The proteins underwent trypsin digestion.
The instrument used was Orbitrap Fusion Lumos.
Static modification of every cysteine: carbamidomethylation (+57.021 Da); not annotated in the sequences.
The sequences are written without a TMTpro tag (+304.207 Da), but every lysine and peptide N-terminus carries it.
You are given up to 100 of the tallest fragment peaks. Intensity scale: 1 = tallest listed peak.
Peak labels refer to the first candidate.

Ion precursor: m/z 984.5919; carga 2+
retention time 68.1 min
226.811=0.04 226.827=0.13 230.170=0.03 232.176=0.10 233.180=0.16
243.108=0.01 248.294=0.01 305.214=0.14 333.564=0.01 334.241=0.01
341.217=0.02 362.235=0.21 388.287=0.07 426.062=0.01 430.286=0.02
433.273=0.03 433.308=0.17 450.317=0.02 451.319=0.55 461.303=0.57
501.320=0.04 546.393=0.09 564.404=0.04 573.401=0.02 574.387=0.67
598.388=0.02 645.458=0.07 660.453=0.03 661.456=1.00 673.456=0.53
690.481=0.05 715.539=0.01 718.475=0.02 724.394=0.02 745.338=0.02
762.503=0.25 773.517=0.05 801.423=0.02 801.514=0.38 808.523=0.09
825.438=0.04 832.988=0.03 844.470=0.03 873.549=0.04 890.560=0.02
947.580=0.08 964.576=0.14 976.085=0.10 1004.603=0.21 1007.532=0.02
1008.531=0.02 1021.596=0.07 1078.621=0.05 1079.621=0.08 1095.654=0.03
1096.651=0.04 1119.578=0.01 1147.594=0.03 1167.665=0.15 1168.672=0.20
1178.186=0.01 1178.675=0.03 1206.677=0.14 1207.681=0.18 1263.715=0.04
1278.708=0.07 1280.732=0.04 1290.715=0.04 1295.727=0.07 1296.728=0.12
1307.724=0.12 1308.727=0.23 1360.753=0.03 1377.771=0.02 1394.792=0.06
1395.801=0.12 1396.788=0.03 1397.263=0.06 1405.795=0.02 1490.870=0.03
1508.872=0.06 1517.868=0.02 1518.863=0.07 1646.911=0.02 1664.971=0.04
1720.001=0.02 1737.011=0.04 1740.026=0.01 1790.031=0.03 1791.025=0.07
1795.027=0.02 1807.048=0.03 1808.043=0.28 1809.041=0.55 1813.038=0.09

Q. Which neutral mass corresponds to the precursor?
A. 1967.169 Da. Working: subtract the proton mass 1.00728 from the m/z, then multiply by 2.

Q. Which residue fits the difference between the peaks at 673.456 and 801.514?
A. The difference is 128.058, which corresponds to glutamine (Q), residue mass 128.059.

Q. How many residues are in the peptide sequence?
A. It has 13 residues.

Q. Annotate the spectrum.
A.
451.319 → y1
564.404 → y2
661.456 → y3
762.503 → y4
890.560 → y5
947.580 → y6
1004.603 → y7
1167.665 → y8
1295.727 → y9
1394.792 → y10
362.235 → b1
461.303 → b2
574.387 → b3
673.456 → b4
801.514 → b5
964.576 → b6
1021.596 → b7
1078.621 → b8
1206.677 → b9
1307.724 → b10
1517.868 → b12
1278.708 → y9-NH3
1377.771 → y10-NH3
334.241 → a1
433.308 → a2
546.393 → a3
645.458 → a4
773.517 → a5
1178.675 → a9
976.085 → p-NH3++
243.108 → int(GGQ)
341.217 → int(IVQ)
305.214 → tag ion
1168.672 → y8 iso1
1207.681 → b9 iso1

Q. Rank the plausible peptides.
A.
1) GVIVQYGGQTPLK 99%

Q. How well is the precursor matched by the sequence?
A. With a calculated m/z of 984.5923, the error comes to -0.4 ppm.